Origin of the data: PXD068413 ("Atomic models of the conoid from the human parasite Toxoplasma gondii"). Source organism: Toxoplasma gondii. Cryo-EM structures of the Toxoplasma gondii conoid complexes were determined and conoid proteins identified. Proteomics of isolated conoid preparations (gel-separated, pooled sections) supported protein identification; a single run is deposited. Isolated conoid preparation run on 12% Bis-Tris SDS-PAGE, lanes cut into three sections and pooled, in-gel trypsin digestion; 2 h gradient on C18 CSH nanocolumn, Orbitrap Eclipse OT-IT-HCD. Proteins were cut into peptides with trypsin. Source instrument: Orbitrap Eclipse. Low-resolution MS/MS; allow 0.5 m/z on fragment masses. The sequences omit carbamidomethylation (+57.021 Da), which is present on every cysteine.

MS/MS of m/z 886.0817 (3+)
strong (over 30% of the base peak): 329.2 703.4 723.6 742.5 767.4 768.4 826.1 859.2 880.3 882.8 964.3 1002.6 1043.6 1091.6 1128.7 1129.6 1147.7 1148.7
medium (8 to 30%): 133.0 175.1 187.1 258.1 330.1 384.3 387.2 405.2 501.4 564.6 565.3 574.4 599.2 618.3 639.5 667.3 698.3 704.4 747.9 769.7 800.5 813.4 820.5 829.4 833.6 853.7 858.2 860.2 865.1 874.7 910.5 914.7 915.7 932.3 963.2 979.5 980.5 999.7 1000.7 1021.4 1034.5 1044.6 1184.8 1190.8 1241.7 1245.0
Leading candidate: CPANSSIVLGYVM(ox)EAHTNM(ox)QFVR
Assignment confidence: probable, 90%
Chemical formula: C113H178N32O36S3; Monoisotopic mass: 2655.2244 Da; Share of listed intensity explained: 20%; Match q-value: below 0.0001; Precursor neutral mass: 2655.223 Da; Residues whose order the peaks leave open: C1-P2, N4-I7, M13-E14, A15-V22
Interpreted peaks:
mz,ion
329.2,b3
880.3,parent-H2O+++
964.3,y16++
858.2,y14++
829.4,b8 or y13++
999.7,b10
1241.7,b22++
133.0,a1
769.7,b14++
914.7,y15++
747.9,y12++
258.1,b2
599.2,b6-H2O
175.1,y1
698.3,y11++